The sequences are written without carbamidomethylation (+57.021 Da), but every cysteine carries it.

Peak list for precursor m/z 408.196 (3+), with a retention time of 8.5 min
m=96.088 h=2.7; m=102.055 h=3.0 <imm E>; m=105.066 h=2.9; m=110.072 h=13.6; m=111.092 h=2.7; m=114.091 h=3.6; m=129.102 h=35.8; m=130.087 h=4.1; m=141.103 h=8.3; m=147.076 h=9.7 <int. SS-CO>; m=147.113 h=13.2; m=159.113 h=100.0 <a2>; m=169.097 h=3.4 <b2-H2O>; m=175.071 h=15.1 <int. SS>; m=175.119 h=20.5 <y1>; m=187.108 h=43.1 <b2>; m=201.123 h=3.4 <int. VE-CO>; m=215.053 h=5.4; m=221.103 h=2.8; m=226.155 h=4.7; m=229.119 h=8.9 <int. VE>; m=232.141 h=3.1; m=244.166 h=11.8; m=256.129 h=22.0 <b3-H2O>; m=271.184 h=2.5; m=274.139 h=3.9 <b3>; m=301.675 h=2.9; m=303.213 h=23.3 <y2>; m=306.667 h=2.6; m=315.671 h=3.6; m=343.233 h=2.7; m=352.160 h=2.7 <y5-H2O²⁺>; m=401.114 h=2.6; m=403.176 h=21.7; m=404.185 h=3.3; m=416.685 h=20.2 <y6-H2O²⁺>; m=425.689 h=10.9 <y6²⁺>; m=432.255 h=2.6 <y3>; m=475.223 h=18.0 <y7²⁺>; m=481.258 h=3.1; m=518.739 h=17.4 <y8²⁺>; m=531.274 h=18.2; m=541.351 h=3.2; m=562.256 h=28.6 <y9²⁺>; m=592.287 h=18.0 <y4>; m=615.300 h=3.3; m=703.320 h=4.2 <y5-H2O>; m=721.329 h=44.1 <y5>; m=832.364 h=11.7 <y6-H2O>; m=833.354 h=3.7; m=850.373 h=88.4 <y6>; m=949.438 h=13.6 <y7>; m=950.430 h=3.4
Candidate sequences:
- VSSVEECQ(+0.98)KR - very strong
Mods: deamidation on Q8 | Chemical formula: C48H83N15O20S | Backbone bonds with an ion: 9 of 9 | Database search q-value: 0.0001 | Neutral mass: 1221.566 Da

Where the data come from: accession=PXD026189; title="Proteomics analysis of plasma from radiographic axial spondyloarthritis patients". The biological source of the sample is Homo sapiens. Conditions of this sample: material: depleted plasma; treatment: adalimumab; clinical group: axial spondyloarthritis, non-responder. Digestion was done with trypsin. Tandem mass spectra were obtained on Q Exactive HF.